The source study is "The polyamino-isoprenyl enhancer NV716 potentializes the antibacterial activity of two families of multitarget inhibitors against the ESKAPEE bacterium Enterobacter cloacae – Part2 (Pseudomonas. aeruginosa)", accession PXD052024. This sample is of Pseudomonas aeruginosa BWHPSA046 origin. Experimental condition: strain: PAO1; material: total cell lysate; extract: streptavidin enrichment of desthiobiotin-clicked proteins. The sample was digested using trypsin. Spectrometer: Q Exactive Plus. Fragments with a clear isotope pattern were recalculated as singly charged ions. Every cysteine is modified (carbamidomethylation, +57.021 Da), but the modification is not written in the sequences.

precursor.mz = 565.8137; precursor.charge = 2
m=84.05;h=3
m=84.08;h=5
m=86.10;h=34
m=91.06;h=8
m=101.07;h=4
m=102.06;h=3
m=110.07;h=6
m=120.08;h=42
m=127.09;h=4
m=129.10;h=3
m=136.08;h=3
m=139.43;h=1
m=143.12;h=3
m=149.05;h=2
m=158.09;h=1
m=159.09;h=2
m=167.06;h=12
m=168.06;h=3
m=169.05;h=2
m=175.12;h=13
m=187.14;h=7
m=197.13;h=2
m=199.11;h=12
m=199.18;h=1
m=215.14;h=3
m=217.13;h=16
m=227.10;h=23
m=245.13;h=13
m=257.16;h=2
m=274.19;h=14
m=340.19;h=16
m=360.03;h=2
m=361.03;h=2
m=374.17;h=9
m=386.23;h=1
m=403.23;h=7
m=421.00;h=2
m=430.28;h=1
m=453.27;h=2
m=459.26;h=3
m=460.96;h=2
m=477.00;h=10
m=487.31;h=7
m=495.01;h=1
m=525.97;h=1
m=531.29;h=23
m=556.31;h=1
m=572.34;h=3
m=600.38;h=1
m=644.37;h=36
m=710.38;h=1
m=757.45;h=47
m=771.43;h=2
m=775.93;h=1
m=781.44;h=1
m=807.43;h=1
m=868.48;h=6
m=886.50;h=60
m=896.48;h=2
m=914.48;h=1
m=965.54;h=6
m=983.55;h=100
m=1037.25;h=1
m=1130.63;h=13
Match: FPELLQEVR
P(correct): 0.99
PTMs: none; Theoretical neutral mass: 1129.6132 Da; Mass error: -0.3 ppm; Cleavages seen: 8 of 8; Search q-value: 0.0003
Identified fragments: {"84.05": "immonium E-H2O", "86.10": "immonium L/I", "101.07": "immonium Q", "102.06": "immonium E", "120.08": "immonium F", "158.09": "y1-NH3", "175.12": "y1", "199.11": "internal-PE-CO", "217.13": "a2", "227.10": "internal-PE", "245.13": "b2", "257.16": "y2-NH3", "274.19": "y2", "340.19": "internal-PEL", "374.17": "b3", "403.23": "y3", "453.27": "internal-PELL", "531.29": "y4", "644.37": "y5", "757.45": "y6", "868.48": "y7-H2O", "886.50": "y7", "965.54": "y8-H2O", "983.55": "y8", "1130.63": "precursor"}